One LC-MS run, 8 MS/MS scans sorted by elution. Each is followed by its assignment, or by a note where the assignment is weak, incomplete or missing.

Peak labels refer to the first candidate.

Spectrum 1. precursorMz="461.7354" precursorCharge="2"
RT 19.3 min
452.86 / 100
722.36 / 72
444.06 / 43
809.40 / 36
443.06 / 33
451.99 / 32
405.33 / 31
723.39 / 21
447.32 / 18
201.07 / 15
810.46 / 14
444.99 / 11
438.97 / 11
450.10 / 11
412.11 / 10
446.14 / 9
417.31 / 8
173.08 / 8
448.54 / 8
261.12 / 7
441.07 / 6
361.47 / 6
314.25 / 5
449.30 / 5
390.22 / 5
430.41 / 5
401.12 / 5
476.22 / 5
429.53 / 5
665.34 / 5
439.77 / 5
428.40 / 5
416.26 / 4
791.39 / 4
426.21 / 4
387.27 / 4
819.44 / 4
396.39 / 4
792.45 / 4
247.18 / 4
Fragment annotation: no assignments
Putative peptide: unidentified

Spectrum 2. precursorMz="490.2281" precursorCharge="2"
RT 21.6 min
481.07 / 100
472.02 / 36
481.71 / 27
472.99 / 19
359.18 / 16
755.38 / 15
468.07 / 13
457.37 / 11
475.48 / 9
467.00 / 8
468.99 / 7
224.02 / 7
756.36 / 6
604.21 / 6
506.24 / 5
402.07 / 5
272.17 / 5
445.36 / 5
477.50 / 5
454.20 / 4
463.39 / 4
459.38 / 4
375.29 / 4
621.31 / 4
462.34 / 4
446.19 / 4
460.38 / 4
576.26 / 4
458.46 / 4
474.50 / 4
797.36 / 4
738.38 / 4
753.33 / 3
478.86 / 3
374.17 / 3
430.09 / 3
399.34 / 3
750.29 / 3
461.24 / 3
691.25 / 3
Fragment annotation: 272.17 y2; 506.24 y4; 750.29 y6; 691.25 b6-NH3; 359.18 b3 or y3; 481.07 prec-H2O^2
Putative peptide: QTEDFSPR
Probability correct: 70%
Alternatives: something else 30%

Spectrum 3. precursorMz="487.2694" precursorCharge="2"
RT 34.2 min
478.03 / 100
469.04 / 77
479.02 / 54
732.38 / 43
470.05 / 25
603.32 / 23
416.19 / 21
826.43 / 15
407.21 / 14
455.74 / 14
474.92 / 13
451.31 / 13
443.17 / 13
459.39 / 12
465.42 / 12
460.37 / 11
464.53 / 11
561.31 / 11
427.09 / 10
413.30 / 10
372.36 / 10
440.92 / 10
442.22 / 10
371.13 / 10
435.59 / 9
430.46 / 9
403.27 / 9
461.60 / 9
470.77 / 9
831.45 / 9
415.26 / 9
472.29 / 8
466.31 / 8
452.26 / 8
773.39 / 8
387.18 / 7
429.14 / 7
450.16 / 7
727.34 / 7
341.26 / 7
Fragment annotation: 403.27 y3; 603.32 y5; 732.38 y6; 831.45 y7; 416.19 y7^2; 371.13 b4; 472.29 b5; 478.03 prec-H2O^2
Putative peptide: AAVETVLDR
Probability correct: 90%
Precursor error: +0.2 ppm

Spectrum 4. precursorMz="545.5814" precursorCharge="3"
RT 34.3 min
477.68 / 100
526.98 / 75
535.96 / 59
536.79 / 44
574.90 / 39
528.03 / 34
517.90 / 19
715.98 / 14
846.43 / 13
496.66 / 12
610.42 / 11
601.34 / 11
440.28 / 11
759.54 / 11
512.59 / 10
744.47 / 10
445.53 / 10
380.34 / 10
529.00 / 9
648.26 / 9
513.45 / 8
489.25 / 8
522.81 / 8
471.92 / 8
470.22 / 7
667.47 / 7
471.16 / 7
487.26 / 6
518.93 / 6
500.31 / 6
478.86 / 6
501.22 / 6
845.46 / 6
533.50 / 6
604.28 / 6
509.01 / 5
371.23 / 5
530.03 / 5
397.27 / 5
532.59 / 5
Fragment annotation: 440.28 y8^2; 574.90 y11^2; 610.42 y12^2; 667.47 y13^2; 445.53 y13^3; 715.98 y14^2; 477.68 y14^3; 744.47 y15^2; 496.66 y15^3; 487.26 b5; 470.22 b5-NH3; 601.34 y5-NH3 or y12-H2O^2
Putative peptide: FGPNAGPDGGFDGDRR
Probability correct: 90%
Precursor error: -0.6 ppm

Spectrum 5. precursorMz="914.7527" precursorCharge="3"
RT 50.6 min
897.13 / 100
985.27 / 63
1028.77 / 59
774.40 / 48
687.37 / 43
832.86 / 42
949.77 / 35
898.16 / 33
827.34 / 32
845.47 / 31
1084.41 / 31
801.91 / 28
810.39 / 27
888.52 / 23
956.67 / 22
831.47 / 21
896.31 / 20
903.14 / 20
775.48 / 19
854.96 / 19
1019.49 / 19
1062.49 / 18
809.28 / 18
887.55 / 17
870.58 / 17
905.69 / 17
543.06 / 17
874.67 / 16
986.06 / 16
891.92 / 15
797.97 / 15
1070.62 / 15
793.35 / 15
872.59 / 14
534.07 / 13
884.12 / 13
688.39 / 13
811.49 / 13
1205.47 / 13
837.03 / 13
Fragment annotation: 687.37 y7; 774.40 y8; 845.47 y9; 1084.41 y12; 793.35 y17^2; 837.03 y18^2; 872.59 y19^2; 956.67 y21^2; 1205.47 y26^2; 949.77 b20^2; 985.27 b21^2; 1028.77 b22^2; 1019.49 b22-H2O^2; 688.39 y7+i; 775.48 y8+i
Putative peptide: MDSPPSTDPAASALDSDPAAASPSASGLR
Probability correct: 90%
Precursor error: -3.2 ppm

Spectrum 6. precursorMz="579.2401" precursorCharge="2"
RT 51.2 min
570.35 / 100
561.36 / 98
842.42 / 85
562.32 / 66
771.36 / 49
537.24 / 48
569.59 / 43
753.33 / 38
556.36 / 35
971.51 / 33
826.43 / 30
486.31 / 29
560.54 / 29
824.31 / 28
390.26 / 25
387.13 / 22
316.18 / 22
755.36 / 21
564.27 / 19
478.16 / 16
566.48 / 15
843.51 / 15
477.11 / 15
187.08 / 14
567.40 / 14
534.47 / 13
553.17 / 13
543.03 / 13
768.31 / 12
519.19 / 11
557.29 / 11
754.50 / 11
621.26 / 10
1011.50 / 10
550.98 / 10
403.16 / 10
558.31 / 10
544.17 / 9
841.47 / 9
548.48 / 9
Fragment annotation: no assignments
Putative peptide: none found

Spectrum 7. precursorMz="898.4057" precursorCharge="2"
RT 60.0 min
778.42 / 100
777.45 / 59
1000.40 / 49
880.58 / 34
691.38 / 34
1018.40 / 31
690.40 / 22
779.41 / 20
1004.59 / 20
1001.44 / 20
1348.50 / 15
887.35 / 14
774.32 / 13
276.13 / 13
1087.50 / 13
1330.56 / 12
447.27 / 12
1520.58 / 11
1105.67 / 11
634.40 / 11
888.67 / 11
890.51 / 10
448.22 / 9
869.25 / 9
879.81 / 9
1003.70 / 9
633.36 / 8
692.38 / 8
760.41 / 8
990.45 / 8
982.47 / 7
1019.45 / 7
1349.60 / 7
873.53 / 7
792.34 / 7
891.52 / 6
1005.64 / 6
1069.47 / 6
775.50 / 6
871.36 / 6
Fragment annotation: no assignments
Putative peptide: none found

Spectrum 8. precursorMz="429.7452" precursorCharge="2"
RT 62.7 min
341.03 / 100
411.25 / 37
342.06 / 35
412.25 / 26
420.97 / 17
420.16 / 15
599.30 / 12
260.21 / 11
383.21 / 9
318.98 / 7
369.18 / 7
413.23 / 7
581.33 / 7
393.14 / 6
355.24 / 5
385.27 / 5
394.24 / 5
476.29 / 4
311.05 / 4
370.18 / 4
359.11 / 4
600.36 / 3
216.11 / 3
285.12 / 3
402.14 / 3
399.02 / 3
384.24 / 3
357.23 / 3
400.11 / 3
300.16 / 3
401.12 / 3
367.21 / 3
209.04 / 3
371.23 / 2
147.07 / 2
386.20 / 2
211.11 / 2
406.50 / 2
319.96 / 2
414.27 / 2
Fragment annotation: no assignments
Putative peptide: unidentified

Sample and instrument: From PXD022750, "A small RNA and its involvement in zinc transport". The sample was sourced from Haloferax volcanii. The study characterises the small RNA s479 of the halophilic archaeon Haloferax volcanii by comparing a s479 deletion strain with the wild type. Triplicate cultures of each strain were split into cytosolic and membrane fractions, and each fraction was analysed by label-free GeLC-MS/MS to find proteins under s479 control. Experimental condition: strain: H66; genotype: wild type; material: cells; extract: cytosolic fraction; medium: Hv-Ca medium with uracil; time: exponential phase (OD650 0.6-0.74). Enzyme used for proteolysis: trypsin. Recorded with CID fragmentation (instrument: LTQ Orbitrap Velos). Fragment m/z values are accurate only to about 0.5.